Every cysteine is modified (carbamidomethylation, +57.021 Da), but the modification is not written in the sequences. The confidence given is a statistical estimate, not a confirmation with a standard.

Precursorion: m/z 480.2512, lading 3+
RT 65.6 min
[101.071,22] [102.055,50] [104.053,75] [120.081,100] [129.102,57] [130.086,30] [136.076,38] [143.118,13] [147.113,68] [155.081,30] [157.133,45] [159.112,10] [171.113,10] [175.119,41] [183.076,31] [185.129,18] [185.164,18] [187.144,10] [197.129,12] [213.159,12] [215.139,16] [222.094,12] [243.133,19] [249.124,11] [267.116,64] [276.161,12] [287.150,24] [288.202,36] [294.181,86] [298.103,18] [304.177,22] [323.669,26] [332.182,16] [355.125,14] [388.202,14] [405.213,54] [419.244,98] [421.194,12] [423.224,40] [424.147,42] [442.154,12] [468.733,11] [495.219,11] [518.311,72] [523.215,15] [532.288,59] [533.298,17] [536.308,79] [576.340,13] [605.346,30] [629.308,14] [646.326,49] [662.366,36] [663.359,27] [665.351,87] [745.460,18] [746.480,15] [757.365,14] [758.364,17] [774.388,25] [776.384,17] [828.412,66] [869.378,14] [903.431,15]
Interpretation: FRLDNQEIEFK
Assignment confidence: very strong
Mass error: +4.5 ppm | Matched intensity: 46% | Bonds covered: 8 of 10 | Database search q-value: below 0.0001 | Order not fixed by the main ion series: F1-R2, L3-D4
Annotation: 147.113 (y1); 294.181 (y2); 423.224 (y3); 536.308 (y4); 665.351 (y5); 304.177 (b2); 532.288 (b4); 646.326 (b5); 323.669 (b5++); 774.388 (b6); 903.431 (b7); 129.102 (y1-H2O); 130.086 (y1-NH3); 405.213 (y3-H2O); 776.384 (y6-NH3); 388.202 (y6-H2O++); 287.150 (b2-NH3); 629.308 (b5-NH3); 757.365 (b6-NH3); 101.071 (imm. Q); 102.055 (imm. E); 120.081 (imm. F)

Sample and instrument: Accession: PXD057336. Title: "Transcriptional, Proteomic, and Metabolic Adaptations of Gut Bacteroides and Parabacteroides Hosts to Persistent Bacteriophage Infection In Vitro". Cleavage enzyme: trypsin. Precursors were fragmented using HCD; instrument: Orbitrap Exploris 480.